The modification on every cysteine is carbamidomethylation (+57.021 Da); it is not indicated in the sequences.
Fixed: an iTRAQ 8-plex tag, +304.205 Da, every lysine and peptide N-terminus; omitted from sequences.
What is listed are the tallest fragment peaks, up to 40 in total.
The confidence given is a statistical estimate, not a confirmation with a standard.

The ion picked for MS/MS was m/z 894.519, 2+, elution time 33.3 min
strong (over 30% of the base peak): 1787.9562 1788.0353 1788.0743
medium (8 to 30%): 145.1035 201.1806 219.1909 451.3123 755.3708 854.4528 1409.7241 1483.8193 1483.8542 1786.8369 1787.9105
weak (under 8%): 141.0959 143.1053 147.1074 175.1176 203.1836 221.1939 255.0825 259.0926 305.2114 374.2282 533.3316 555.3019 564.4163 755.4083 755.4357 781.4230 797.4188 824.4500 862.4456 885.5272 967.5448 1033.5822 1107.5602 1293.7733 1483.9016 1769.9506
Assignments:
y_1 +K	451.3123
b_2 +SY	555.3019
b_5 +AEV	854.4528
b_6 +L	967.5448
precursor-H2O(2+)	885.5272
precursor	1788.0353
tag ion	305.2114
Plausible peptides: {"SYAEVLQELK": 0.90}
Modifications: only the fixed ones
Intensity explained: 33%
Bonds covered: 4 of 9
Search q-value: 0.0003
Measured neutral mass: 1787.023 Da
Order not fixed by the main ion series: S1-Y2, A3-V5, Q7-L9

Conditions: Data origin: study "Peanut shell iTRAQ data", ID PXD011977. Organism: Arachis hypogaea. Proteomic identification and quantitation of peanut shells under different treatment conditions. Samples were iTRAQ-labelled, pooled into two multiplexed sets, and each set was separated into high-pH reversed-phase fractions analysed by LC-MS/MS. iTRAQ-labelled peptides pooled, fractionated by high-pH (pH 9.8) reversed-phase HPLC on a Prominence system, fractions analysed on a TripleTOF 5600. The sample: run type: fraction series; material: shell; extract: high-pH reversed-phase peptide fraction; itraq channels: mixed treatment conditions. Enzymatic digestion was performed using trypsin. Spectra were acquired on TripleTOF 5600.